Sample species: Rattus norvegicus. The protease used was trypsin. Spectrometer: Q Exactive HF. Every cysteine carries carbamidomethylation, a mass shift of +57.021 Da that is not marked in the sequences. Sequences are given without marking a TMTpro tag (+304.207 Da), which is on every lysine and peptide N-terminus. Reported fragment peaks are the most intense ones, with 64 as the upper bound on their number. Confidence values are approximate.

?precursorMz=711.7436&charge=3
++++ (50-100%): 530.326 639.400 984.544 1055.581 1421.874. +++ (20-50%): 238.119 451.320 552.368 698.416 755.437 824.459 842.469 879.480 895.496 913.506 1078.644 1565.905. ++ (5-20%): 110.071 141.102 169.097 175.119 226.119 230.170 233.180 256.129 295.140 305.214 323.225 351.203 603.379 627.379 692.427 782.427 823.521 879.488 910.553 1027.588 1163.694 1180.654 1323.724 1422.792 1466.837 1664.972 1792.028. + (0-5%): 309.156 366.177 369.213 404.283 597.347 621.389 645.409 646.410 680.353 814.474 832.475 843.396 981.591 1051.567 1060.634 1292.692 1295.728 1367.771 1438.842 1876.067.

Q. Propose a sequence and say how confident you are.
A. PQPAGSAAAPASLASTK, probability 99%

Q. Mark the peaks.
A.
451.32 → y1
552.37 → y2
639.40 → y3
823.52 → y5
910.55 → y6
981.59 → y7
1078.64 → y8
530.33 → b2
627.38 → b3
698.42 → b4
755.44 → b5
842.47 → b6
913.51 → b7
984.54 → b8
1055.58 → b9
621.39 → y3-H2O
692.43 → y4-H2O
1060.63 → y8-H2O
824.46 → b6-H2O
895.50 → b7-H2O
1292.69 → b12-H2O
814.47 → a6
1027.59 → a9
141.10 → int(PA-CO)
169.10 → int(PA)
226.12 → int(QP)
238.12 → int(PAS-H2O)
256.13 → int(PAS)
369.21 → int(PASL)
305.21 → tag ion

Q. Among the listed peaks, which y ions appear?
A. y1, y2, y3, y5, y6, y7 and y8.